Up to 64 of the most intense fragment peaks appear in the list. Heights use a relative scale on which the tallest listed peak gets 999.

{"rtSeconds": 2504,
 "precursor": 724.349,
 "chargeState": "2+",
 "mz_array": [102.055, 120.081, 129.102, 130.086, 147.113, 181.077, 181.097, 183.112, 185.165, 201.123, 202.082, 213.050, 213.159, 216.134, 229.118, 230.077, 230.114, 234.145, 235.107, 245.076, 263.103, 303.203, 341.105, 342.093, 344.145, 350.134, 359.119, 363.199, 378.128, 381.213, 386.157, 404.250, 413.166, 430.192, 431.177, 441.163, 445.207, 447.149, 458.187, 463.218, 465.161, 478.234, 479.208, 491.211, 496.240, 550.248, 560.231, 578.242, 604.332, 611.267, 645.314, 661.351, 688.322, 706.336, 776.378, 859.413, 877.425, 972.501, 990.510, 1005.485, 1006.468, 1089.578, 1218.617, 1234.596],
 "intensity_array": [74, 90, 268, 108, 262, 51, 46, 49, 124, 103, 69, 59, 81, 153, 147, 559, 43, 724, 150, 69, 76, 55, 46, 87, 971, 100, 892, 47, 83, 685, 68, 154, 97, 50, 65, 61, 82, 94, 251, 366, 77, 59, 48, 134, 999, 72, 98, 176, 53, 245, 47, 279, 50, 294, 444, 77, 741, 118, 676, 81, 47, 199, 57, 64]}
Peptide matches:
1. NDEVLTN[+0.9840]GAETGVK: confident, 99%
Monoisotopic mass: 1446.6838 Da
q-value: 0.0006
Taxon: Segatella baroniae
Residues whose order the peaks leave open: N1-D2, A9-E10, G12-V13
Peak labels: 344.145 -> int. DEV; 359.119 -> b3; 877.425 -> y9; 990.510 -> y10; 230.077 -> b2; 776.378 -> y8; 661.351 -> y7; 129.102 -> y1-H2O; 147.113 -> y1; 458.187 -> b4; 1089.578 -> y11; 404.250 -> y4; 229.118 -> int. EV; 185.165 -> int. VL-CO; 972.501 -> y10-H2O; 130.086 -> y1-NH3; 201.123 -> int. EV-CO; 342.093 -> b3-NH3; 213.159 -> int. VL; 859.413 -> y9-H2O; 102.055 -> imm E; 245.076 -> int. DE; 202.082 -> a2; 441.163 -> b4-NH3; 213.050 -> b2-NH3; 1218.617 -> y12; 303.203 -> y3; 604.332 -> y6; 430.192 -> a4; 341.105 -> b3-H2O

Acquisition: Origin (species): Segatella baroniae B14. Experimental condition: strain: B14; material: cells; medium: M2-B. Digestion was done with trypsin. Spectra were acquired by HCD fragmentation; the instrument was Q Exactive HF.